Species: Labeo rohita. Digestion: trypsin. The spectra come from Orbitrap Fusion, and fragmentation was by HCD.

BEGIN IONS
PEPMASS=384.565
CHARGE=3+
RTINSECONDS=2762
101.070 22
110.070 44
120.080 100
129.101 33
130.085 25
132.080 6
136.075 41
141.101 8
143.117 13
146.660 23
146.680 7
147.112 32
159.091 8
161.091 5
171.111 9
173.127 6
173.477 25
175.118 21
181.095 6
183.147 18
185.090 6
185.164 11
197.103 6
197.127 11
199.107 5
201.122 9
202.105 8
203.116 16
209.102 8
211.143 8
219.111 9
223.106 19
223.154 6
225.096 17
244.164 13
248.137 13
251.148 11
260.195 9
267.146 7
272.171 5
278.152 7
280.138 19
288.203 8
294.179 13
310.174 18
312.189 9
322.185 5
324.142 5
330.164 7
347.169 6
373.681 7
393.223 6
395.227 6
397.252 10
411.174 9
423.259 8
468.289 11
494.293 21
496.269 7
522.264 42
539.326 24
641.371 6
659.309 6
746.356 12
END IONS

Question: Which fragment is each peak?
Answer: 110.07: imm. H, 129.10: y1-H2O, 130.09: y1-NH3, 147.11: y1, 171.11: a2, 181.10: b2-H2O, 199.11: b2, 260.20: y2, 280.14: internal AAH, 294.18: b3-H2O, 312.19: b3, 322.19: internal AHL, 393.22: internal AAHL, 395.23: b4-H2O, 397.25: y3, 468.29: y4, 496.27: b5-H2O, 539.33: y5

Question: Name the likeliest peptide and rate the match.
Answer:
- TPLTTVAAHLK (confidence 99%)

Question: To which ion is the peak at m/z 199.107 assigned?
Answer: Identity of m/z 199.107: b2 - the first 2 residues (TP), charge 1+.

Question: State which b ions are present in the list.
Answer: b2 and b3.

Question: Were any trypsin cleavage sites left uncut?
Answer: No.

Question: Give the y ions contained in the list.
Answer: y1, y2, y3, y4 and y5.